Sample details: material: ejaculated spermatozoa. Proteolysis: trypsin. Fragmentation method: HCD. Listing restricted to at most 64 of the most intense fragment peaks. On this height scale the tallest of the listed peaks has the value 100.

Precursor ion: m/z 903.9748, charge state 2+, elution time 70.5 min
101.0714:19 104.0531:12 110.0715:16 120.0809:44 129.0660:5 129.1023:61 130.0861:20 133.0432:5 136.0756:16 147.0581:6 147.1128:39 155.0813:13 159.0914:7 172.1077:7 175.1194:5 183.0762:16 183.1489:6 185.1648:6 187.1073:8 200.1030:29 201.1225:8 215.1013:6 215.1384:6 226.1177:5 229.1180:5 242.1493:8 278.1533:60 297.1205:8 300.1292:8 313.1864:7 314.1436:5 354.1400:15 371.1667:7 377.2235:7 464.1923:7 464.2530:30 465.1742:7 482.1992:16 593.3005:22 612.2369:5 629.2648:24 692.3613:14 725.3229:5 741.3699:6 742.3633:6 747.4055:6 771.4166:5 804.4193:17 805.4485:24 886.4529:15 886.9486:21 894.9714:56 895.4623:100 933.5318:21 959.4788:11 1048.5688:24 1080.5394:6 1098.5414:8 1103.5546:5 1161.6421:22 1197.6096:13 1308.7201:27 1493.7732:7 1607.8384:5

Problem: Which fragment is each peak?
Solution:
y1+ +K: 147.1128
y2+ +M: 278.1533
y3+ +V: 377.2235
y4+ +S: 464.2530
y5+ +E: 593.3005
y6+ +V: 692.3613
y7+ +L: 805.4485
y8+ +K: 933.5318
y9+ +D: 1048.5688
y10+ +I: 1161.6421
y11+ +F: 1308.7201
y13++ +GQ: 747.4055
y14+ +N: 1607.8384
y14++: 804.4193
b2+ +QA: 200.1030
b3+ +N: 314.1436
b4+ +G: 371.1667
y1-H2O+: 129.1023
y1-NH3+: 130.0861
b2-NH3+: 183.0762
b3-NH3+: 297.1205
b4-NH3+: 354.1400
b5-NH3+: 482.1992
b6-NH3+: 629.2648
b7-H2O+: 741.3699
b10-NH3+: 1098.5414
b11-NH3+: 1197.6096
a1+: 101.0714
a2+: 172.1077
prec-H2O++: 894.9714
prec-NH3++: 895.4623
internal SV: 187.1073
internal ID-CO: 201.1225
internal ID: 229.1180
internal NGQ: 300.1292
imm. M: 104.0531
imm. F: 120.0809

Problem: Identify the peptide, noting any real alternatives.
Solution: QANGQFIDKLVESVMK
Estimated probability: 99%

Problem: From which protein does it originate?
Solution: A-kinase anchor protein 4 (AKAP4, Q5JQC9), residues 691 to 706.